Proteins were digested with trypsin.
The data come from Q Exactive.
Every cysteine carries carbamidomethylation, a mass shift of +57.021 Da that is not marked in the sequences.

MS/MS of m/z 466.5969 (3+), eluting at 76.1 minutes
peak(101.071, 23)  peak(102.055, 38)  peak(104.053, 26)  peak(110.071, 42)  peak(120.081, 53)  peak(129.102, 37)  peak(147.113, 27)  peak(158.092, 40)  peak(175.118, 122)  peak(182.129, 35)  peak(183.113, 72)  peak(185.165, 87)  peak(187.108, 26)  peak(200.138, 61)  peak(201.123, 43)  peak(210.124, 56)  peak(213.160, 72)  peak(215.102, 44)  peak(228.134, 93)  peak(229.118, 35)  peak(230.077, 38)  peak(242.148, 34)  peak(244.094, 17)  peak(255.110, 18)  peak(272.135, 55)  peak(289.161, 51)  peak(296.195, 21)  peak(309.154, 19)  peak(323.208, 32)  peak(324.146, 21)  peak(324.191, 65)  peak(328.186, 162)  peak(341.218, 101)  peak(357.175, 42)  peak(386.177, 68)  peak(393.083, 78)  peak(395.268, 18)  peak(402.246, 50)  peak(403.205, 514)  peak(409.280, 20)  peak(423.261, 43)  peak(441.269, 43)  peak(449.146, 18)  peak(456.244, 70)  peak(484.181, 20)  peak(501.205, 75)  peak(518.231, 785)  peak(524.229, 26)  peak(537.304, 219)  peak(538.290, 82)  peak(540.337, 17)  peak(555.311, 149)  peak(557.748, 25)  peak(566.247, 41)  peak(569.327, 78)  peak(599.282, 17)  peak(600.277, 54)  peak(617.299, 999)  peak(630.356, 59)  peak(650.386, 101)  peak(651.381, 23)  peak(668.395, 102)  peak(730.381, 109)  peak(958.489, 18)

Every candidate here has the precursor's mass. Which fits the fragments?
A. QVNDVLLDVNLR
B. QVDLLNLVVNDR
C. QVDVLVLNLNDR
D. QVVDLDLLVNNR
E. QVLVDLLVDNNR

E, sequence QVLVDLLVDNNR. How many b and y ions match? 3 for A, 4 for B, 3 for C, 5 for D and 12 for E.

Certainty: 99%
Marked peaks:
  101.071 a1
  158.092 y1-NH3
  175.118 y1
  185.165 VL-CO internal
  187.108 VD-CO internal
  200.138 a2
  201.123 DL-CO internal
  210.124 b2-H2O
  213.160 VL internal
  215.102 VD internal
  228.134 b2
  229.118 DL internal
  230.077 DN internal
  272.135 y2-NH3
  289.161 y2
  309.154 y5^2+
  323.208 b3-H2O
  324.191 b3-NH3
  328.186 LVD internal
  341.218 b3
  386.177 y3-NH3
  403.205 y3
  423.261 b4-NH3
  441.269 LVDL internal
  501.205 y4-NH3
  518.231 y4
  537.304 b5-H2O
  538.290 b5-NH3
  555.311 b5
  599.282 y5-H2O
  600.277 y5-NH3
  617.299 y5
  650.386 b6-H2O
  668.395 b6
  730.381 y6
  958.489 y8